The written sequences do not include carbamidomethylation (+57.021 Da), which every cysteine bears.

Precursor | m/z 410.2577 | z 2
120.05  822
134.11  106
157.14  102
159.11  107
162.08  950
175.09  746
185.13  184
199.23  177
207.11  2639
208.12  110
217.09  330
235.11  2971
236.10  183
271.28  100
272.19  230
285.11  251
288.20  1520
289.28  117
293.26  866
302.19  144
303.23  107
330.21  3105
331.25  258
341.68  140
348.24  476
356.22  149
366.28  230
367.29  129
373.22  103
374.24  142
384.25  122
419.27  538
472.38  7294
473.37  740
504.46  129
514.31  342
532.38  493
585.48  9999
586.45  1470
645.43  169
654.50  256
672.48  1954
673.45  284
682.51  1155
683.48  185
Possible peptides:
  FSLAIIR - 99%
Modifications: none
Calculated mass: 818.5014 Da
Explained intensity: 85%
From protein: Uncharacterized protein (mhp464, Q600J1)
Precursor neutral mass: 818.501 Da
Peak identities: y1+ (175.09), y2+ (288.20), y4+ (472.38), y5+ (585.48), y5++ (293.26), y6+ (672.48), b2+ (235.11), b3+ (348.24), b4+ (419.27), b5+ (532.38), y6-H2O+ (654.50), b2-H2O+ (217.09), b3-H2O+ (330.21), b5-H2O+ (514.31), a2+ (207.11), y4+ iso1 (473.37), y5+ iso1 (586.45), y6+ iso1 (673.45)

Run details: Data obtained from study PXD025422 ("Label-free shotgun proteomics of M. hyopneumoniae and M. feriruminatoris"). Organisms in this study: Mesomycoplasma hyopneumoniae 232 and Mycoplasma feriruminatoris. Whole-proteome label-free shotgun comparison of a slow-growing mycoplasma (M. hyopneumoniae) and a fast-growing one (M. feriruminatoris) to study proteome features linked to growth rate. Cells of each species were grown in their own medium, lysed with urea or SDS buffer, with two biological replicates per condition and species. Sample conditions: strain: 232; material: cells; medium: Hayflick medium without glucose with 0.5% sodium pyruvate; time: 48 h growth. Peptides were produced with trypsin as the protease. MS/MS on LTQ Orbitrap Velos, fragmentation by CID. Fragment masses are of low resolution, good to about 0.5 m/z.